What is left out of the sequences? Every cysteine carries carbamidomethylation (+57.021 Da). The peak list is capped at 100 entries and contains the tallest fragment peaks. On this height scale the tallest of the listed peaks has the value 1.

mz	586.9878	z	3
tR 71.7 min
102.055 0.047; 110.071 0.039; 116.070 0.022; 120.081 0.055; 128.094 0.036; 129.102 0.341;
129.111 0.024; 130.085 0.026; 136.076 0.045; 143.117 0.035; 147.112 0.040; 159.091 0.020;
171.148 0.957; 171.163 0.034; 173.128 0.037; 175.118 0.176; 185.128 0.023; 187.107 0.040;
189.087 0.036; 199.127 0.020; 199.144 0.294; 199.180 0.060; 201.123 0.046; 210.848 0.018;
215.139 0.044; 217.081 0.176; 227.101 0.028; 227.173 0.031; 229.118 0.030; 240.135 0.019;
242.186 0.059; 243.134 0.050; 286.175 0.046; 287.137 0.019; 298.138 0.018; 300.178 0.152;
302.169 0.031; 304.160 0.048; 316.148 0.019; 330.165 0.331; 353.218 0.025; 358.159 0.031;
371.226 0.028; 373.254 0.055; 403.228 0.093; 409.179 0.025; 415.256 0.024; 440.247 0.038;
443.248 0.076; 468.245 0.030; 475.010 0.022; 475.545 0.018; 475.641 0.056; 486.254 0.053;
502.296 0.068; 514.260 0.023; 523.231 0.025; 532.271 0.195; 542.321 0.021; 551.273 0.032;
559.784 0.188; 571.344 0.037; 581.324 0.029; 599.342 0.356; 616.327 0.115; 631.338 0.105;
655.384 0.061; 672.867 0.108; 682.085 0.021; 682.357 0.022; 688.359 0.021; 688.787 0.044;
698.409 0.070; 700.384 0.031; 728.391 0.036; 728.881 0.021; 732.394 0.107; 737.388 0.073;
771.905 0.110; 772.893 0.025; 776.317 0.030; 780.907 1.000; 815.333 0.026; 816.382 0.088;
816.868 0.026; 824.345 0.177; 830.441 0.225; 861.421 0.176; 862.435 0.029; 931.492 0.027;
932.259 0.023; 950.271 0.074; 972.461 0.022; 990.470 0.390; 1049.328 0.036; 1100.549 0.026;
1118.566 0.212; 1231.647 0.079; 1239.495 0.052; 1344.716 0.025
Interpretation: VVSELLKEETVEVER
Assignment confidence: secure
Molecular formula: C76H131N19O28
Calculated mass: 1757.9411 Da
Precursor error: +0.3 ppm
Share of listed intensity explained: 69%
Cleavages seen: 14 of 14
From protein: Uncharacterized protein (AXG93_815s1620, A0A176W0C1)
Neutral mass: 1757.942 Da
Order not shown by the fragments: none
Annotated peaks: imm E = 102.055, imm R = 129.111, a(2) = 171.148, internal TV-28 = 173.128, y(1) = 175.118, internal VS = 187.107, internal SE-28 = 189.087, b(2) = 199.144, internal LL-28 = 199.180, internal TV = 201.123, internal EL-28 = 215.139, internal SE = 217.081, internal LL = 227.173, internal VE = 229.118, internal LK = 242.186, internal EL = 243.134, b(3) = 286.175, y(2)-17 = 287.137, internal VSE-18 = 298.138, y(2) = 304.160, internal VSE = 316.148, internal SEL = 330.165, internal LKE-18 = 353.218, internal EVE = 358.159, internal LKE = 371.226, y(3) = 403.228, internal SELL = 443.248, y(4)-18 = 514.260, y(4) = 532.271, y(9)-17(2+) = 551.273, y(9)(2+) = 559.784, y(10)(2+) = 616.327, y(5) = 631.338, y(11)(2+) = 672.867, b(13)(2+) = 728.391, y(12)-17(2+) = 728.881, y(6) = 732.394, y(12)(2+) = 737.388, y(13)-18(2+) = 771.905, y(13)(2+) = 780.907, y(14)(2+) = 830.441, y(7) = 861.421, y(8)-18 = 972.461, y(8) = 990.470, y(9)-18 = 1100.549, y(9) = 1118.566, y(10) = 1231.647, y(11) = 1344.716

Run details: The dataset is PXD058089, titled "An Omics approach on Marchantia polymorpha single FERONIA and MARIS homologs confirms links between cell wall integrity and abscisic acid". Organism(s): Marchantia polymorpha. Sample conditions: run type: fraction series; material: thallus with rhizoids; pooled conditions: Tak-1, Tak-2, Mpfer-1, Mpmri-1; extract: strong cation exchange fractionation; fraction: SCX fraction 8. Protein digestion was performed with trypsin. Precursors were fragmented using HCD; instrument: Q Exactive Plus.